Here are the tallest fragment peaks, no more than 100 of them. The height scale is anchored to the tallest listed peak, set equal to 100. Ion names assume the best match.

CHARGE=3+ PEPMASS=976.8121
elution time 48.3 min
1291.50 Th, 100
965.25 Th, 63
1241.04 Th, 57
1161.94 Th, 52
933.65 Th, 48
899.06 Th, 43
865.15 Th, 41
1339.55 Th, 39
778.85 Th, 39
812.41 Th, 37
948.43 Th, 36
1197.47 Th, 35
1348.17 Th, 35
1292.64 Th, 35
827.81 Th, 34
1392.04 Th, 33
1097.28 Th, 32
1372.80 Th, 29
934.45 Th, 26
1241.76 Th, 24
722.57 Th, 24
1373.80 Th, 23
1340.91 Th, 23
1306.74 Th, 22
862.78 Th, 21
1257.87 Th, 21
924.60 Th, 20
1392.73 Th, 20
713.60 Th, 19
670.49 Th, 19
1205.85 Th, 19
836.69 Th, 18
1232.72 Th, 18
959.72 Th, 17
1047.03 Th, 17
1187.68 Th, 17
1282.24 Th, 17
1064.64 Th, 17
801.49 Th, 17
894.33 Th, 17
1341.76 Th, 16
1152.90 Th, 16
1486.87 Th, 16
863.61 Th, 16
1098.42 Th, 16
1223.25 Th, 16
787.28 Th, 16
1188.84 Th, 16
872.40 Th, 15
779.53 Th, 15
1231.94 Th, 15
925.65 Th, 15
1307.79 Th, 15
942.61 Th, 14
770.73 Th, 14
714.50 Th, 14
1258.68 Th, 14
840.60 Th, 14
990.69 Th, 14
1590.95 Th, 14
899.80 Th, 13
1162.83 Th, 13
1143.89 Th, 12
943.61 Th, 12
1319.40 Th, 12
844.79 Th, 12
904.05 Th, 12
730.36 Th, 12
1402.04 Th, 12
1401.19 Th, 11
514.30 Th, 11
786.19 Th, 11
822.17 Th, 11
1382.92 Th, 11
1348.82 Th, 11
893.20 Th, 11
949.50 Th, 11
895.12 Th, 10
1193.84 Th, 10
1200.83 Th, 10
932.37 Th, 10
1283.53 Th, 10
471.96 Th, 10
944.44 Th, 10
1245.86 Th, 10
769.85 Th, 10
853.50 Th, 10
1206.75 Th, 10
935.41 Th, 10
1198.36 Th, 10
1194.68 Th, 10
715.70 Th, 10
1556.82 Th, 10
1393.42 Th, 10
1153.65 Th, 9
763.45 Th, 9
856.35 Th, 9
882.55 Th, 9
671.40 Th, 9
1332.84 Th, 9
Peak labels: 514.30 -> y4; 730.36 -> y6; 801.49 -> y7; 948.43 -> y8; 1205.85 -> y11; 1306.74 -> y12; 722.57 -> y13²⁺; 1556.82 -> y14; 778.85 -> y14²⁺; 836.69 -> y15²⁺; 865.15 -> y16²⁺; 933.65 -> y17²⁺; 1097.28 -> y20²⁺; 1161.94 -> y21²⁺; 1197.47 -> y22²⁺; 1241.04 -> y23²⁺; 827.81 -> y23³⁺; 1291.50 -> y24²⁺; 1348.17 -> y25²⁺; 899.06 -> y25³⁺; 1200.83 -> b11; 1257.87 -> b12; 1372.80 -> b13; 812.41 -> b15²⁺; 862.78 -> b16²⁺; 1064.64 -> b20²⁺; 1143.89 -> b22²⁺; 1392.04 -> b26²⁺; 1187.68 -> y11-H2O; 949.50 -> y8 isotope; 1188.84 -> y11-H2O isotope; 1206.75 -> y11 isotope; 1258.68 -> b12 isotope; 1307.79 -> y12 isotope; 1373.80 -> b13 isotope
Shortlist:
1. SFLTSAETLIHGDLHTGSIFASEHETK | 0.90
Monoisotopic mass: 2927.4301 Da; Matched intensity: 50%; From protein: Methylthioribose kinase (mtnK, O31663); Residues: 221-247; Measured neutral mass: 2927.414 Da; Residues whose order the peaks leave open: S1-F2, T8-I10, G17-I19, H24-T26

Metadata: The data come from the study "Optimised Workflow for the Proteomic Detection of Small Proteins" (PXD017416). Source organism: Bacillus subtilis subsp. subtilis str. 168. Digested with trypsin. Precursors were fragmented using CID. Fragment masses are of low resolution, good to about 0.5 m/z.